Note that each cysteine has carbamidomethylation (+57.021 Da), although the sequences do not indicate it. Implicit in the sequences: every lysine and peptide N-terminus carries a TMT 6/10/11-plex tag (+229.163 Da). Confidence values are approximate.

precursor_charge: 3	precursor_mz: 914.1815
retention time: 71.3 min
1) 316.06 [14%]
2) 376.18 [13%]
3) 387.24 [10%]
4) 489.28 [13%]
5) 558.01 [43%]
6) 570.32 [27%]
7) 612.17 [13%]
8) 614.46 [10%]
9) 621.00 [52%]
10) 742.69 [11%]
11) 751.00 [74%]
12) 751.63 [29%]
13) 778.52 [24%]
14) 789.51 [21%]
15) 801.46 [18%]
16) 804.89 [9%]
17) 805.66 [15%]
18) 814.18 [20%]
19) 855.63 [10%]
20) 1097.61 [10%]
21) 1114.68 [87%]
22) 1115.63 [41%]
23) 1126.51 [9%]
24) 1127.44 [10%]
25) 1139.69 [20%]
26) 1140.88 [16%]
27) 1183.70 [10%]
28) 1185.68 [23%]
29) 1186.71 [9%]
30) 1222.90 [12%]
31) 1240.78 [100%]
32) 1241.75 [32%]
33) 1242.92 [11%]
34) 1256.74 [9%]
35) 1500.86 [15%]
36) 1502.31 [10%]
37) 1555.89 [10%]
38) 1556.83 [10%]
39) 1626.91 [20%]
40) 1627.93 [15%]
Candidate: GVLDLGAGNLTPFAAPVEGNELK
Est. probability: 90%
PTMs: only the fixed ones; Formula: C118[13C]8H204N28[15N]2O37; Theoretical neutral mass: 2739.5213 Da; Precursor error: +0.5 ppm; Protein: Protein-S-isoprenylcysteine O-methyltransferase (PCAL00307_LOCUS21197, A0A7S4A6W4); Protein's organism: Pelagomonas calceolata
Matched peaks: 376.18 [y1], 489.28 [y2], 558.01 [y8++], 570.32 [b10++], 612.17 [b11-H2O++], 614.46 [b4], 621.00 [b11++], 751.00 [y12++], 778.52 [b14++], 789.51 [y5], 801.46 [y13++], 804.89 [b15-H2O++], 814.18 [b15++], 855.63 [b7], 1097.61 [y8-NH3], 1114.68 [y8], 1115.63 [y8 iso1], 1126.51 [b21++], 1139.69 [b10], 1140.88 [b10 iso1], 1185.68 [y9], 1186.71 [y9 iso1], 1240.78 [b11], 1241.75 [b11 iso1], 1256.74 [y10], 1500.86 [y12], 1555.89 [b14], 1556.83 [b14 iso1], 1626.91 [b15], 1627.93 [b15 iso1]

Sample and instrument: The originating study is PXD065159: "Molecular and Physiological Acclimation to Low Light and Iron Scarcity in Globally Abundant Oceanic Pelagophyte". In terms of species, the sample is from Pelagomonas calceolata. Proteolysis: trypsin. Instrument: LTQ Orbitrap Velos, CID. Fragment tolerance: 0.5 m/z.